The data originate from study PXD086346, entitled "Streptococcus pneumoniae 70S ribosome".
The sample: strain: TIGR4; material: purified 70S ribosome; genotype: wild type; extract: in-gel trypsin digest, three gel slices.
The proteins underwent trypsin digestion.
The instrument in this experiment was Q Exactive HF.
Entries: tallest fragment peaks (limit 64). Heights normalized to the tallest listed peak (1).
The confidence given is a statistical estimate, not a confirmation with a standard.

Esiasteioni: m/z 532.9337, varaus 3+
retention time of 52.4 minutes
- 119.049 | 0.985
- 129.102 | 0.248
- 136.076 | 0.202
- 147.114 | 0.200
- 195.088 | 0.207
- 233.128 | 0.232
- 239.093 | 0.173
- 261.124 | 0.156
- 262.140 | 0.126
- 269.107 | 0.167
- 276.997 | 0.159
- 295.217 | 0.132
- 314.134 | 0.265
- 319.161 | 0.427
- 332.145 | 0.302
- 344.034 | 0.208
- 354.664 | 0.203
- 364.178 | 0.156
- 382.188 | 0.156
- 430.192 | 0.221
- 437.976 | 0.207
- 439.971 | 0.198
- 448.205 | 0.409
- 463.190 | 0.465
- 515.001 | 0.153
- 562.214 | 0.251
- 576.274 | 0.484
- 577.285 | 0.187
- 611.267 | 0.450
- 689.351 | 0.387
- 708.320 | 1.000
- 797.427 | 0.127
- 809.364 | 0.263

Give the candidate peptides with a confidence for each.
GHHMILVTPYEGDK, probability 99%

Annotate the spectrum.
129.102: y1-H2O
136.076: imm Y
147.114: y1
195.088: b2
233.128: internal-PY-CO
261.124: internal-PY
262.140: y2
269.107: internal-HM
314.134: b3-H2O
319.161: y3
332.145: b3
354.664: y6++
382.188: internal-HMI
430.192: y4-H2O
448.205: y4
463.190: b4
562.214: internal-PYEGD
576.274: b5
611.267: y5
689.351: b6
708.320: y6
809.364: y7

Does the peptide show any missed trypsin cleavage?
The peptide contains none.

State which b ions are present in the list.
b2, b3, b4, b5 and b6.

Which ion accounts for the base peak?
m/z: 708.320 | Ion: y6 | Description: the last 6 residues (PYEGDK), charge 1+